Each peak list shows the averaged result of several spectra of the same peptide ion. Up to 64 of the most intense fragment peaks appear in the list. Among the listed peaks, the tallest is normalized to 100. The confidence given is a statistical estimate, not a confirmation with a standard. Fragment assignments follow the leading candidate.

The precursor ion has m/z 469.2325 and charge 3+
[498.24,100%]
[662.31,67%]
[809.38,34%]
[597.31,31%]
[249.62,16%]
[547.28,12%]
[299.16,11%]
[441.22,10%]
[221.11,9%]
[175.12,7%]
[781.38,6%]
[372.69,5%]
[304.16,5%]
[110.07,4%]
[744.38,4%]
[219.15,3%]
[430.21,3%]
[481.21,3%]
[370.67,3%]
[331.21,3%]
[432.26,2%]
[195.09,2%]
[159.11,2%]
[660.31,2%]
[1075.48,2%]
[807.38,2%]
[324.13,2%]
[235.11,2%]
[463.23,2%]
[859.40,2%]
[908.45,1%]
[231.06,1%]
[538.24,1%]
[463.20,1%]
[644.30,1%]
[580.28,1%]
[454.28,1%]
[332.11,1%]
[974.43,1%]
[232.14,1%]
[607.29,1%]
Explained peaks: y4 at 498.24; b5 at 662.31; b6 at 809.38; y5 at 597.31; y4^2+ at 249.62; b4 at 547.28; y5^2+ at 299.16; y3 at 441.22; y3^2+ at 221.11; y1 at 175.12; a6 at 781.38; y6^2+ at 372.69; y2 at 304.16; immonium H at 110.07; y6 at 744.38; y7^2+ at 430.21; y4-NH3 at 481.21; b2 at 331.21; b3 at 432.26; internal GH at 195.09; y9 at 1075.48; internal GHE at 324.13; precursor-H2O^3+ at 463.23; y7 at 859.40; b7 at 908.45; internal DD at 231.06; y9^2+ at 538.24; b5-H2O at 644.30; y5-NH3 at 580.28; internal TDD at 332.11; y8 at 974.43; b1 at 232.14
Interpretation: (+144.10)-SVTDDFVGHER, probability 99%
Formula: C57[13C]3H92N17[15N]O21 | Calculated monoisotopic mass: 1404.6755 Da | Explained intensity: 95% | Stretches of unproven order: none

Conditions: Sample organism: Plasmodium falciparum. Fragmented by HCD.